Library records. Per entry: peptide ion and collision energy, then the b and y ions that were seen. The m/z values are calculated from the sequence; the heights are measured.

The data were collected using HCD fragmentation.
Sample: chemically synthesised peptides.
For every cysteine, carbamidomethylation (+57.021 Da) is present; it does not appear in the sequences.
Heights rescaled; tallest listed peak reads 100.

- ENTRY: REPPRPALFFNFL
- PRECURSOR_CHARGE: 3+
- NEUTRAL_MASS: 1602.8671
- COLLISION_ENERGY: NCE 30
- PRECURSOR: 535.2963
#mass,RelativeIntensity [%],annotation
132.1019,11,y1
279.1703,10,y2
286.1510,5,b2
318.6824,1,b5 2+
402.7274,1,b7 2+
459.2694,10,b8 2+
532.8036,51,b9 2+
606.3378,22,b10 2+
636.3576,1,b5
663.3593,100,b11 2+
736.8935,15,b12 2+
$$$$

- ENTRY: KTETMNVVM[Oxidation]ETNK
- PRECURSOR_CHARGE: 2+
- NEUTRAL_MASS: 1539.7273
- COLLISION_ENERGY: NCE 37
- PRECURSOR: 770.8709
#mass,RelativeIntensity [%],annotation
147.1128,53,y1
230.1499,33,b2
261.1557,100,y2
359.1925,13,b3
362.2034,71,y3
491.2460,46,y4
591.2807,29,b5
638.2814,80,y5
705.3236,31,b6
737.3498,58,y6
804.3920,77,b7
836.4182,13,y7
903.4604,48,b8
950.4612,30,y8
1081.5016,25,y9
1182.5493,24,y10
$$$$

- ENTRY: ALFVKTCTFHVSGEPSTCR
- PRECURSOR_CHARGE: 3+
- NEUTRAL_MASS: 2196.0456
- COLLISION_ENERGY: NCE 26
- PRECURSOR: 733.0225
#mass,RelativeIntensity [%],annotation
175.1190,10,y1
185.1284,12,b2
332.1969,29,b3
565.2564,8,y10 2+
603.3104,59,b10 2+
620.2820,44,y5
652.8446,29,b11 2+
696.3607,14,b12 2+
769.3298,27,y13 2+
789.3927,15,b14 2+
806.3461,15,y7
819.8536,60,y14 2+
883.9011,100,y15 2+
893.3782,92,y8
933.4353,42,y16 2+
992.4466,34,y9
1006.9695,41,y17 2+
$$$$

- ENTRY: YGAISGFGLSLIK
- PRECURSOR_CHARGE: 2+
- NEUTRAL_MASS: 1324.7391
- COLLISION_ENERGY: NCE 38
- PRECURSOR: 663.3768
#mass,RelativeIntensity [%],annotation
147.1128,8,y1
221.0921,100,b2
260.1969,9,y2
292.1292,56,b3
373.2809,6,y3
405.2133,3,b4
460.3130,15,y4
492.2453,1,b5
549.2667,4,b6
573.3970,3,y5
630.4185,9,y6
777.4869,3,y7
834.5084,9,y8
921.5404,21,y9
1034.6245,4,y10
1105.6616,1,y11
1162.6830,2,y12
$$$$

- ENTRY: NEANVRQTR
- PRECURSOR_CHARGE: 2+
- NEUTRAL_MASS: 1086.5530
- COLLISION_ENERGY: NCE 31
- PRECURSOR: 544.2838
#mass,RelativeIntensity [%],annotation
175.1190,29,y1
244.0928,43,b2
276.1666,7,y2
315.1299,12,b3
330.2010,2,y5 2+
404.2252,11,y3
422.7410,100,y7 2+
429.1729,4,b4
487.2623,4,y8 2+
684.3423,7,b6
812.4009,3,b7
913.4486,15,b8
$$$$

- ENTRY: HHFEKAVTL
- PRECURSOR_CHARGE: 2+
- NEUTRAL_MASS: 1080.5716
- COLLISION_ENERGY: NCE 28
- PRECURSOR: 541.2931
#mass,RelativeIntensity [%],annotation
132.1019,20,y1
233.1496,79,y2
275.1251,55,b2
375.6877,19,b6 2+
425.2219,47,b7 2+
472.7636,100,y8 2+
475.7458,23,b8 2+
679.3311,23,b5
750.3682,29,b6
807.4611,74,y7
849.4366,43,b7
$$$$

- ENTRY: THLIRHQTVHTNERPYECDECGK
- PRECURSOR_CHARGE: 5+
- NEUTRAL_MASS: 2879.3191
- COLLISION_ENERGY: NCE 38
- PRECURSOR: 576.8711
#mass,RelativeIntensity [%],annotation
147.1128,46,y1
204.1343,53,y2
239.1139,100,b2
352.1979,20,b3
364.1649,62,y3
443.7539,22,b7 2+
493.2075,31,y4
494.2778,24,b8 2+
543.8120,9,b9 2+
608.2344,15,y5
721.7874,11,y11 2+
768.2651,16,y6
778.8088,15,y12 2+
829.3327,36,y13 2+
897.8621,11,y14 2+
1086.6167,9,b9
1157.4238,10,y9
$$$$

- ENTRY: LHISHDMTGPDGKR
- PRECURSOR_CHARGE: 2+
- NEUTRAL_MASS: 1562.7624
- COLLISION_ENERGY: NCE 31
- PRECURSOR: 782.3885
#mass,RelativeIntensity [%],annotation
175.1190,19,y1
251.1503,100,b2
360.2354,45,y3
364.2343,56,b3
451.2664,11,b4
557.2589,10,y10 2+
572.3151,4,y5
588.3253,3,b5
600.7750,12,y11 2+
629.3365,11,y6
657.3170,43,y12 2+
703.3522,15,b6
725.8464,41,y13 2+
730.3842,14,y7
861.4247,30,y8
935.4404,4,b8
976.4517,28,y9
992.4619,4,b9
1113.5106,26,y10
1200.5426,83,y11
1204.5415,13,b11
1313.6267,46,y12
1389.6580,5,b13
$$$$

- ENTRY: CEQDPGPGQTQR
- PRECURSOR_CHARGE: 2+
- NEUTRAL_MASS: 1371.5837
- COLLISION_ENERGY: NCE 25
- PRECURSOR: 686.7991
#mass,RelativeIntensity [%],annotation
175.1190,4,y1
290.0805,23,b2
303.1775,3,y2
343.6826,1,y6 2+
404.2252,8,y3
418.1391,15,b3
420.7198,13,y8 2+
478.2332,1,y9 2+
532.2838,2,y4
533.1660,58,b4
542.2625,6,y10 2+
589.3052,1,y5
606.7838,1,y11 2+
630.2188,2,b5
686.3580,15,y6
743.3795,8,y7
784.2930,1,b7
840.4323,100,y8
955.4592,19,y9
969.3730,4,b9
1070.4208,2,b10
1083.5178,10,y10
1198.4794,2,b11
$$$$

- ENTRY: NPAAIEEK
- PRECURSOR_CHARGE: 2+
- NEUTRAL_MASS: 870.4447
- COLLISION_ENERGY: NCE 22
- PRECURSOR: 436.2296
#mass,RelativeIntensity [%],annotation
147.1128,27,y1
212.1030,24,b2
276.1554,8,y2
283.1401,8,b3
354.1772,8,b4
379.2082,100,y7 2+
405.1980,34,y3
518.2820,27,y4
589.3192,55,y5
660.3563,78,y6
$$$$

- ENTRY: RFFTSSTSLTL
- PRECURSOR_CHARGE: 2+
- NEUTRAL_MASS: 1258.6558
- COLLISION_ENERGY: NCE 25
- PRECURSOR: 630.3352
#mass,RelativeIntensity [%],annotation
132.1019,8,y1
233.1496,76,y2
304.1768,2,b2
346.2336,4,y3
433.2657,2,y4
451.2452,4,b3
457.7220,5,b8 2+
514.2640,5,b9 2+
552.2929,3,b4
564.7878,86,b10 2+
639.3250,4,b5
726.3569,6,b6
827.4046,16,b7
914.4366,39,b8
1027.5208,100,b9
1128.5684,13,b10
$$$$

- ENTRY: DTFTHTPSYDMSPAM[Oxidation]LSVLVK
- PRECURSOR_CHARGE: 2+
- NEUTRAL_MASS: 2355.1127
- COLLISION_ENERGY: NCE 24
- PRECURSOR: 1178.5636
#mass,RelativeIntensity [%],annotation
147.1128,12,y1
545.3657,7,y5
602.2569,19,b5
658.4498,10,y6
703.3046,100,b6
849.8423,7,b15 2+
877.9388,7,y16 2+
946.4683,12,y17 2+
973.5751,14,y9
996.9921,12,y18 2+
1055.9767,17,b19 2+
1070.5262,8,y19 2+
1105.5109,8,b20 2+
1121.0502,24,y20 2+
1165.4796,16,b10
1191.6476,17,y11
1296.5201,7,b11
1383.5521,12,b12
1653.8226,89,y15
1754.8704,15,y16
$$$$

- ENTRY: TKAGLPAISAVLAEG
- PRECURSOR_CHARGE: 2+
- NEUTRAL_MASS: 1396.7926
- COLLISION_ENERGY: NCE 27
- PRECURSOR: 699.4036
#mass,RelativeIntensity [%],annotation
205.0819,48,y2
230.1499,17,b2
276.1190,55,y3
301.1870,4,b3
358.2085,3,b4
376.7369,2,b8 2+
389.2031,30,y4
420.2529,5,b9 2+
455.7715,26,b10 2+
471.2926,91,b5
488.2715,6,y5
505.3057,70,b11 2+
559.3086,2,y6
561.8477,39,b12 2+
568.3453,5,b6
597.3663,29,b13 2+
639.3824,15,b7
646.3406,7,y7
661.8876,17,b14 2+
752.4665,42,b8
759.4247,2,y8
839.4985,10,b9
910.5356,37,b10
927.5146,16,y10
1009.6041,100,b11
1122.6881,60,b12
1168.6572,2,y13
1193.7252,46,b13
$$$$

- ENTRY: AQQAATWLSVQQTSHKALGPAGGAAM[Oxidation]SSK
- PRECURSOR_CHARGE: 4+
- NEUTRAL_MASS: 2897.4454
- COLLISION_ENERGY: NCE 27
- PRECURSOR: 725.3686
#mass,RelativeIntensity [%],annotation
147.1128,22,y1
200.1030,100,b2
328.1616,38,b3
399.1987,9,b4
446.7133,17,y10 2+
470.2358,12,b5
475.2240,11,y11 2+
571.2834,9,b6
589.3042,6,b16 3+
614.9758,7,y19 3+
631.3321,7,y14 2+
667.3079,7,y7
677.0092,17,y21 3+
699.8616,9,y15 2+
714.7039,19,y22 3+
724.3294,22,y8
743.3776,10,y16 2+
776.7303,18,y23 3+
793.9014,12,y17 2+
795.3665,18,y9
810.4129,35,y24 3+
811.0874,24,b25 3+
834.0919,23,y25 3+
857.7710,21,y26 3+
857.9307,10,y18 2+
892.4193,25,y10
900.4572,35,y27 3+
921.9600,19,y19 2+
949.4407,30,y11
971.4942,14,y20 2+
1015.0102,39,y21 2+
1071.5522,19,y22 2+
1164.5919,10,y23 2+
$$$$